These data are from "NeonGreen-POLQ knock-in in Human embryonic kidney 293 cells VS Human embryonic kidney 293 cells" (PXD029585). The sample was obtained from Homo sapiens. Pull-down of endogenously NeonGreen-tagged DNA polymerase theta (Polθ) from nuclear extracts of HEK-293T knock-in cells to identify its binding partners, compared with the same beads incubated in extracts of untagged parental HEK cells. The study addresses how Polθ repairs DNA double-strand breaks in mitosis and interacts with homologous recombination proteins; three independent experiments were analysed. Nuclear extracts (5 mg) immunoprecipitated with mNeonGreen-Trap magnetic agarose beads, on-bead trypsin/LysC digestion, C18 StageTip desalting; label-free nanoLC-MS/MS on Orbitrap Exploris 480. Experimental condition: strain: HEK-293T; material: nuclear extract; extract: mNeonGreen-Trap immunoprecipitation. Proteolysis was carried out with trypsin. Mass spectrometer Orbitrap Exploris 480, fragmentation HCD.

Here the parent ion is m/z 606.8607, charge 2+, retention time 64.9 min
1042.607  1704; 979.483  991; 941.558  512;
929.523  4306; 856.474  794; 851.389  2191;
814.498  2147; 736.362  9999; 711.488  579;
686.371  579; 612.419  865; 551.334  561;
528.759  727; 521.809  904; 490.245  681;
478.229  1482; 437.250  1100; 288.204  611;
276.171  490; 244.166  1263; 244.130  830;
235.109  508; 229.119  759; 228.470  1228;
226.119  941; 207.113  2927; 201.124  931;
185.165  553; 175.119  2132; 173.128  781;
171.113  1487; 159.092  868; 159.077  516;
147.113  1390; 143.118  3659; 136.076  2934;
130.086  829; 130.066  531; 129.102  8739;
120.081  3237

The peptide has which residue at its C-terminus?
Lysine (K).

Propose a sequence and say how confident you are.
GIIDCVVRIPK
Match confidence: almost certain, 99%

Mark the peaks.
129.102: y1-H2O | 929.523: y8 | 143.118: a2 | 814.498: y7 | 1042.607: y9 | 171.113: b2 | 147.113: y1 | 244.166: y2 | 521.809: y9++ | 612.419: y5 | 130.086: y1-NH3 | 856.474: b8 | 711.488: y6

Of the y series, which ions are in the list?
y1, y2, y5, y6, y7, y8 and y9.

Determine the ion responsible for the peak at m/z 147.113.
m/z 147.113 is identified as y1, representing the last residue (K), charge 1+.